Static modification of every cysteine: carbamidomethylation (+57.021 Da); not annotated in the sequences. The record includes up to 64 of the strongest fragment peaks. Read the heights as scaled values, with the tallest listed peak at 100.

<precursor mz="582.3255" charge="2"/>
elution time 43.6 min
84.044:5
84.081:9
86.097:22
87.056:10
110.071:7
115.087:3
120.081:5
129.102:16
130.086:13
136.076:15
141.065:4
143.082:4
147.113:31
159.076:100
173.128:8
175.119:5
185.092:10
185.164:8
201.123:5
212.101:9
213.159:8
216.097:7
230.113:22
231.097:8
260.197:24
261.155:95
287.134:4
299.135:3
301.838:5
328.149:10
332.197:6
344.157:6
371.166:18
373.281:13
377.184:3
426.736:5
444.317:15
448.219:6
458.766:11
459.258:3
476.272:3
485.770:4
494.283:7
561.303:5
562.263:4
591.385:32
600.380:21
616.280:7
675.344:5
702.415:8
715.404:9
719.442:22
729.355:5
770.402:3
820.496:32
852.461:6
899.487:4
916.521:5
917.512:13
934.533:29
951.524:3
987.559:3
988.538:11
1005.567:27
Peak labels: [(147.113, "y1"), (260.197, "y2"), (373.281, "y3"), (444.317, "y4"), (591.385, "y5"), (719.442, "y6"), (820.496, "y7"), (934.533, "y8"), (1005.567, "y9"), (159.076, "b2"), (230.113, "b3"), (344.157, "b4"), (129.102, "y1-H2O"), (130.086, "y1-NH3"), (702.415, "y6-NH3"), (916.521, "y8-H2O"), (917.512, "y8-NH3"), (458.766, "y8-H2O++"), (459.258, "y8-NH3++"), (987.559, "y9-H2O"), (988.538, "y9-NH3"), (494.283, "y9-H2O++"), (141.065, "b2-H2O"), (212.101, "b3-H2O"), (115.087, "AA-CO internal"), (143.082, "AA internal"), (216.097, "NT internal"), (287.134, "ANT internal"), (332.197, "FAL internal"), (377.184, "TQF internal"), (448.219, "TQFA internal"), (84.044, "imm(Q-NH3)"), (84.081, "imm(K-NH3)"), (86.097, "imm(L/I)"), (87.056, "imm(N)"), (120.081, "imm(F)")]
Peptide: SAANTQFALLK
Est. probability: 99%
Next best: n/a
Chemical formula: C52H86N14O16
Intensity explained: 65%
Backbone bonds with an ion: 9 of 10
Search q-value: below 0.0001
From protein: Integral membrane bound transporter domain-containing protein (SMACR_06528, A0A8S8ZFL4)
Organism: Sordaria macrospora
Stretches of unproven order: S1-A2

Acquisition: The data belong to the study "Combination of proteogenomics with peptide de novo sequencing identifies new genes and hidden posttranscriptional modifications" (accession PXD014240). The sample is from Sordaria macrospora. The sample: strain: R19027 (wild type); genotype: wild type; genome: PRJNA391581; material: mycelium; time: 7 days; medium: BMM liquid medium; method: trypsin digestion, pH 8. Protein cleavage by trypsin.